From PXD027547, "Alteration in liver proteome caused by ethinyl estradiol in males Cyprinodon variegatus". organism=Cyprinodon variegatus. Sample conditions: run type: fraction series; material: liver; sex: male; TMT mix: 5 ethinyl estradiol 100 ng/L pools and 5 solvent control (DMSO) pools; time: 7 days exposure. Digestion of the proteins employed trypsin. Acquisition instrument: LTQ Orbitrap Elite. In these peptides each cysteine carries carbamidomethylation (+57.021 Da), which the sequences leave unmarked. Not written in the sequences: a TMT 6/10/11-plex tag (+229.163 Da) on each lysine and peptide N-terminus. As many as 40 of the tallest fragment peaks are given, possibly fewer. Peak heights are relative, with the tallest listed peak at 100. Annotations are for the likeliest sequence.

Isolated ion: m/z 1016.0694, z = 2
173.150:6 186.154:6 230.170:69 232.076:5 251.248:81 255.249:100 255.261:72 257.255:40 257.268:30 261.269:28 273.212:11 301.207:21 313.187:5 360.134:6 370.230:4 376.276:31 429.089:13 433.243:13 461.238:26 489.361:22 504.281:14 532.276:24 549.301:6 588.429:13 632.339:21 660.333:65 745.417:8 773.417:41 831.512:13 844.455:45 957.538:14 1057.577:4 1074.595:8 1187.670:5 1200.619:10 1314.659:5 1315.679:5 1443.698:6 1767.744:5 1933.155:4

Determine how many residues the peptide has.
Residue count: 15.

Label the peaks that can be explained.
230.170 intact tag; 232.076 CA internal; 273.212 a1; 301.207 b1; 313.187 AQL internal; 360.134 CAQ internal; 376.276 y1; 433.243 a2; 461.238 b2; 489.361 y2; 504.281 a3; 532.276 b3; 588.429 y3; 632.339 a4; 660.333 b4; 745.417 a5; 773.417 b5; 831.512 y5; 844.455 b6; 957.538 b7; 1057.577 y8-NH3; 1074.595 y8; 1187.670 y9; 1200.619 b10; 1314.659 b11; 1443.698 b12

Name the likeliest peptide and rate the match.
ACAQLALGADNEVLK (confidence 0.99)

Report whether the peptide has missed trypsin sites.
It has none.

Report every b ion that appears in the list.
b1, b2, b3, b4, b5, b6, b7, b10, b11 and b12.

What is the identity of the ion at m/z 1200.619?
The peak at m/z 1200.619 is b10: the first 10 residues (ACAQLALGAD), charge 1+.

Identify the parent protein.
Aspartate aminotransferase (A0A3Q2FD41), residues 106 to 120.